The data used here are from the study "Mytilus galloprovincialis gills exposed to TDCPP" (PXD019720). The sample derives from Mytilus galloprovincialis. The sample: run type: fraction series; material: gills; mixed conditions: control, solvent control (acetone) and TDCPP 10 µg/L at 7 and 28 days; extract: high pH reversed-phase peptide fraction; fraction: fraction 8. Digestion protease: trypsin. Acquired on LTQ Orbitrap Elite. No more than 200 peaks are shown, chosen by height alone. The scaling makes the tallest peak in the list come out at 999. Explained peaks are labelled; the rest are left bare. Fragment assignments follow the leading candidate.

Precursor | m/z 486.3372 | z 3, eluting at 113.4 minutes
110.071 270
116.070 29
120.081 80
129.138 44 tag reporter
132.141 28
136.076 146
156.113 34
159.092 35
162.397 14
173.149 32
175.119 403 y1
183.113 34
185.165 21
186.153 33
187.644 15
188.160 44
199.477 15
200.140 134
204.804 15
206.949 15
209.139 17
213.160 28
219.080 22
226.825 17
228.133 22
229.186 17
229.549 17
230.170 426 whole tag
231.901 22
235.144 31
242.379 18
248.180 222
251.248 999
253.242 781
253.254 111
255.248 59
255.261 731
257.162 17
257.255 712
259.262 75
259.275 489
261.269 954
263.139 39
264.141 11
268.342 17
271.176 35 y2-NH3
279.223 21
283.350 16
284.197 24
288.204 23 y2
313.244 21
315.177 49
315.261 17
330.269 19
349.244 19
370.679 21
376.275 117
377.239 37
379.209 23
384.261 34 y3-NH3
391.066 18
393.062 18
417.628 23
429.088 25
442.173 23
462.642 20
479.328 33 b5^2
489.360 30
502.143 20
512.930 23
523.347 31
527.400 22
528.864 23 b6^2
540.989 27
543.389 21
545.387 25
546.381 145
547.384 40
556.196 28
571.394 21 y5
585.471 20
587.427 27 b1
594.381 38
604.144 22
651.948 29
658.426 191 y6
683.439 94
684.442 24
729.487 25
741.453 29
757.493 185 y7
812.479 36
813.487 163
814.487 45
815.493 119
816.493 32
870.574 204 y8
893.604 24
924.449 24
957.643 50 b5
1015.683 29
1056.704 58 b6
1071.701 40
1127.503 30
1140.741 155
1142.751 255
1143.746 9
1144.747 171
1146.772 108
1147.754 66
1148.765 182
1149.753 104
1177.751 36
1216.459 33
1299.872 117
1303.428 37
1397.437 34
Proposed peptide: (tmt)-K(tmt)IVSAVLLR
Reliability: very likely, 90%
Modified residues: a TMT 6/10/11-plex tag on the N-terminus and a TMT 6/10/11-plex tag on K1 | Chemical formula: C62[13C]8H127N15[15N]2O15 | Cleavages seen: 8 of 8 | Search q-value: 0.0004 | Taxon: Mytilus galloprovincialis | Neutral mass: 1455.990 Da | Stretches of unproven order: none